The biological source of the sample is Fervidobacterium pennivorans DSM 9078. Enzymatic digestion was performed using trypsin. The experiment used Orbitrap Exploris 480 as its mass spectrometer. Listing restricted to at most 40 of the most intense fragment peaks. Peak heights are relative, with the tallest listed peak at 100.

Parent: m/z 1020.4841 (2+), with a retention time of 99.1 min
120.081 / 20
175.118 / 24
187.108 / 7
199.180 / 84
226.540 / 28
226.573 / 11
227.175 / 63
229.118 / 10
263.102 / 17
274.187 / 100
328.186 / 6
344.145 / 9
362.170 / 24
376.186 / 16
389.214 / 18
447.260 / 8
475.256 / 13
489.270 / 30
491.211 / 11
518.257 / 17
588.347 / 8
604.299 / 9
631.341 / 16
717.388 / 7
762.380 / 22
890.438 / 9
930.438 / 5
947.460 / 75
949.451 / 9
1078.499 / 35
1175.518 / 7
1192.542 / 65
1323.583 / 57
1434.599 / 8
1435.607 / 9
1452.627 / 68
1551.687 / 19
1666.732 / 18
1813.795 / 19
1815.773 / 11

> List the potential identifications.
* LIFDVEMNMGQMLEDVR (0.99)

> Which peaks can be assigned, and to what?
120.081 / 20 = F immonium
175.118 / 24 = y1
187.108 / 7 = ?
199.180 / 84 = a2
226.540 / 28 = ?
226.573 / 11 = ?
227.175 / 63 = b2
229.118 / 10 = int(VE)
263.102 / 17 = int(FD)
274.187 / 100 = y2
328.186 / 6 = ?
344.145 / 9 = int(DVE)
362.170 / 24 = int(FDV)
376.186 / 16 = int(IFD)
389.214 / 18 = y3
447.260 / 8 = ?
475.256 / 13 = int(IFDV)
489.270 / 30 = b4
491.211 / 11 = int(FDVE)
518.257 / 17 = y4
588.347 / 8 = ?
604.299 / 9 = ?
631.341 / 16 = y5
717.388 / 7 = ?
762.380 / 22 = y6
890.438 / 9 = y7
930.438 / 5 = y8-17
947.460 / 75 = y8
949.451 / 9 = ?
1078.499 / 35 = y9
1175.518 / 7 = y10-17
1192.542 / 65 = y10
1323.583 / 57 = y11
1434.599 / 8 = ?
1435.607 / 9 = y12-17
1452.627 / 68 = y12
1551.687 / 19 = y13
1666.732 / 18 = y14
1813.795 / 19 = y15
1815.773 / 11 = ?

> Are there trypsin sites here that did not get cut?
Zero.

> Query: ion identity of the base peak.
Ion y2 is the peak at m/z 274.187: the last 2 residues (VR), charge 1+.

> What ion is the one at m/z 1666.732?
The ion observed at m/z 1666.732 is y14. It represents the last 14 residues (DVEMNMGQMLEDVR), charge 1+.